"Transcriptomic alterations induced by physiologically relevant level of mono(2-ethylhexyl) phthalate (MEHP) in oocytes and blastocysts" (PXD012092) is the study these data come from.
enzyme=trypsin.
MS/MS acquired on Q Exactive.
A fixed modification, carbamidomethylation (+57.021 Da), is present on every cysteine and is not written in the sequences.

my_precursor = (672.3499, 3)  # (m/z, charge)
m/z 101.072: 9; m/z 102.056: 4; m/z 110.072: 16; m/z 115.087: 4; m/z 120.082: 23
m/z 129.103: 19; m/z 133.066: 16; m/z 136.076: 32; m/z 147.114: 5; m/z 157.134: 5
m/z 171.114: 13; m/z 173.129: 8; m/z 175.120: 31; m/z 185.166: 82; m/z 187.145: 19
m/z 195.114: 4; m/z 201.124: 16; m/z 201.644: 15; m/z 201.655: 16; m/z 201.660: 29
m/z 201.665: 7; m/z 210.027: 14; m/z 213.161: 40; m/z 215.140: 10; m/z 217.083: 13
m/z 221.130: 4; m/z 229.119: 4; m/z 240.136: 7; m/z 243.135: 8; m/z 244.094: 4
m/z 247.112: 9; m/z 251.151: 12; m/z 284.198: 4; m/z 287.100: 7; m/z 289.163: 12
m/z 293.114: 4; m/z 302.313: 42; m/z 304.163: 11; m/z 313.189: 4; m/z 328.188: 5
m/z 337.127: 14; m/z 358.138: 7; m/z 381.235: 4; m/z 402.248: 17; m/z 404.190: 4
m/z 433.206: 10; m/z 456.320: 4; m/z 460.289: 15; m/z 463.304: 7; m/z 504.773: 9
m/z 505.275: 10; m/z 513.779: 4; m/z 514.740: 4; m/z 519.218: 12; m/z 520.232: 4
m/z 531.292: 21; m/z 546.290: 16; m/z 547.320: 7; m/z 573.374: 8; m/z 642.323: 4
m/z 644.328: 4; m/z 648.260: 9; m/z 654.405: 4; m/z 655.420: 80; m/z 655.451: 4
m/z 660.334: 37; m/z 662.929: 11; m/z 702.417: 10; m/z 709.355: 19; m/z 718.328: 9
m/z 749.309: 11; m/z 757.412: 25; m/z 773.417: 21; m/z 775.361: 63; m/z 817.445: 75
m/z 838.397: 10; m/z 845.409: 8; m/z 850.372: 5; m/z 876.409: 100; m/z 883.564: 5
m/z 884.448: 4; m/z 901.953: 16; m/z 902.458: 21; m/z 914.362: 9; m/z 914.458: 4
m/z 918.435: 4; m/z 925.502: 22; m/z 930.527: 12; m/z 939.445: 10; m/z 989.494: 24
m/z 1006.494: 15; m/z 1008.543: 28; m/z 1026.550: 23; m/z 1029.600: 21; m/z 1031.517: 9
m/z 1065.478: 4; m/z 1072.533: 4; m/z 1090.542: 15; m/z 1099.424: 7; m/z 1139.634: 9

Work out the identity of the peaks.
y1+ +R	175.120
y2+ +N	289.163
y3+ +I	402.248
y4+ +E	531.292
y5+ +E	660.334
y6+ +D	775.361
y7+ +T	876.409
y8+ +L	989.494
y9+ +T	1090.542
b2+ +LG	171.114
b3+ +I	284.198
b7+	757.412
b9+ +PA	925.502
b10+ +T	1026.550
b10++	513.779
b11+ +L	1139.634
y5-H2O+	642.323
y9-H2O+	1072.533
y16-NH3++	914.458
b10-H2O+	1008.543
b10-H2O++	504.773
imm E	102.056
b10-H2O++ isotope	505.275

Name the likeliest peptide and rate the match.
LGIEKTDPATLTDEEINR
ID confidence: very high

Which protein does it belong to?
C-1-tetrahydrofolate synthase, cytoplasmic (MTHFD1, A4FUD0), residues 500 to 517.

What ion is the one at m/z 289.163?
The peak at m/z 289.163 is the ion y2+, which here means the last 2 residues (NR), charge 1+.

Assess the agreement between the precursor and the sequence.
The m/z should be 672.3479 in theory, so the error is +3.0 ppm.